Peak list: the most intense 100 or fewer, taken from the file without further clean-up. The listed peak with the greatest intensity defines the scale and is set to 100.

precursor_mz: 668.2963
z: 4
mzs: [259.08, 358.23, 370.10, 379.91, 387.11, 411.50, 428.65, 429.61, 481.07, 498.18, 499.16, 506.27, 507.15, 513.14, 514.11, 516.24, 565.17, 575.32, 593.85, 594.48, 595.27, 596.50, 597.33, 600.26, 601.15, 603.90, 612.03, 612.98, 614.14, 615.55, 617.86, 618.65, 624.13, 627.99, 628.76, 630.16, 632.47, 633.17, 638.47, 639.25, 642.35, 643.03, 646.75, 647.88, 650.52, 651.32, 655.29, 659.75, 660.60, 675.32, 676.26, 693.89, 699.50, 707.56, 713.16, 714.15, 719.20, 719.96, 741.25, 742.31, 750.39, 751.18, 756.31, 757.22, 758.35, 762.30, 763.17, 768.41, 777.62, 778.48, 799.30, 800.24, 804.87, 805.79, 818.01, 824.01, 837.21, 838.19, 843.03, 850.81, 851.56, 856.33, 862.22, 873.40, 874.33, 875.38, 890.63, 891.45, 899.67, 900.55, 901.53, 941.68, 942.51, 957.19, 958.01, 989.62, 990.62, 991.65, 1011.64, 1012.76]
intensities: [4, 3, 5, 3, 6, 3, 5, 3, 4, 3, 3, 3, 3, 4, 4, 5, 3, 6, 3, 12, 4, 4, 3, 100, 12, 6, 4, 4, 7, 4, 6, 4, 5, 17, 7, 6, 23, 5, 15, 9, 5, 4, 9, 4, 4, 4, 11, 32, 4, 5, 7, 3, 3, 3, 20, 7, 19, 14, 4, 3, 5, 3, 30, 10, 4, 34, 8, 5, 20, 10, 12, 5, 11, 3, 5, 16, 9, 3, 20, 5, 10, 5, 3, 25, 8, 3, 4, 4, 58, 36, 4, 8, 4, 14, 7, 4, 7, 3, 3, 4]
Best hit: SGGGQENQDPFETMHEHLTAQTQK [99%]
PTMs: none | Formula: C110H168N34O42S | Monoisotopic mass: 2669.1776 Da | Bonds covered: 11 of 23 | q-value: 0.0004 | From protein: Uncharacterized protein (CHLRE_07g350950v5, A0A2K3DLC4) | Taxon: Chlamydomonas reinhardtii | Precursor neutral mass: 2669.156 Da | Residues the ladder does not order: S1-G2, P10-F11, E12-H17, L18-T19, A20-K24
Identified fragments: 259.08 b4, 387.11 b5, 516.24 b6, 575.32 y5, 600.26 y15^3+, 627.99 b17^3+, 630.16 b7, 638.47 y16^3+, 713.16 y12^2+ or y18-H2O^3+, 719.20 y18^3+, 762.30 y19^3+, 777.62 y13^2+, 804.87 y20^3+, 824.01 y21^3+, 843.03 y22^3+, 873.40 b9, 874.33 b9 isotope, 899.67 y15^2+, 957.19 y16^2+

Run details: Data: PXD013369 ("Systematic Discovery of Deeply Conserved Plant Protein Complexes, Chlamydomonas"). Sample organism: Chlamydomonas reinhardtii. Cleavage enzyme: trypsin. Fragment m/z values are accurate only to about 0.5.